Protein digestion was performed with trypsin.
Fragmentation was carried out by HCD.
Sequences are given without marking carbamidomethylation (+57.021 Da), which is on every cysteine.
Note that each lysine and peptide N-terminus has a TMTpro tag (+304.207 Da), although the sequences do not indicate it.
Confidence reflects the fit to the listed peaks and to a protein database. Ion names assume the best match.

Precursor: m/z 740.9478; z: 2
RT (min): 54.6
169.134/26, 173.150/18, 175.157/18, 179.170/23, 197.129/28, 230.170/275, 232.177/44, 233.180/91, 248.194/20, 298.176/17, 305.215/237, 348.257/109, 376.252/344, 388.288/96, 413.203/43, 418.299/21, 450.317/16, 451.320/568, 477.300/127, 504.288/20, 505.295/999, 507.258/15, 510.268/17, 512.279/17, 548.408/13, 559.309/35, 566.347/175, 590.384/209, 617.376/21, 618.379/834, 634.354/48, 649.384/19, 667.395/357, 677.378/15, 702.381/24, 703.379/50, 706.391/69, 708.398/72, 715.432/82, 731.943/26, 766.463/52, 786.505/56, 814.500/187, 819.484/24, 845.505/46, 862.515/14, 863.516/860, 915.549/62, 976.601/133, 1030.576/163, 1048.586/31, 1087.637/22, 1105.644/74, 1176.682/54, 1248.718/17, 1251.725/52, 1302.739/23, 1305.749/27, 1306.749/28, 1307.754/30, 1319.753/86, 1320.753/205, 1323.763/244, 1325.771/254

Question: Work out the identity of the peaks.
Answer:
451.32	y1
566.35	y2
667.40	y3
766.46	y4
863.52	y5
976.60	y6
1105.64	y7
376.25	b1
505.30	b2
618.38	b3
715.43	b4
814.50	b5
915.55	b6
1030.58	b7
649.38	y3-H2O
845.51	y5-H2O
1087.64	y7-H2O
348.26	a1
477.30	a2
590.38	a3
786.51	a5
731.94	prec-H2O++
169.13	internal PV-CO
197.13	internal PV
298.18	internal PVT
413.20	internal PVTD
305.22	tag ion

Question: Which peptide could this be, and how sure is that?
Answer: AELPVTDK
Certainty: 99%

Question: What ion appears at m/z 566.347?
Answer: What appears at m/z 566.347 is y2, namely the last 2 residues (DK), charge 1+.

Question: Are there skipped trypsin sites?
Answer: No, none.

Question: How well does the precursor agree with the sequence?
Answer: Compared with the calculated m/z (740.9470), the error amounts to +1.1 ppm.

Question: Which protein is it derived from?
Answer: Nuclear pore complex protein Nup214 (NUP214, P35658, Homo sapiens), residues 349 to 356.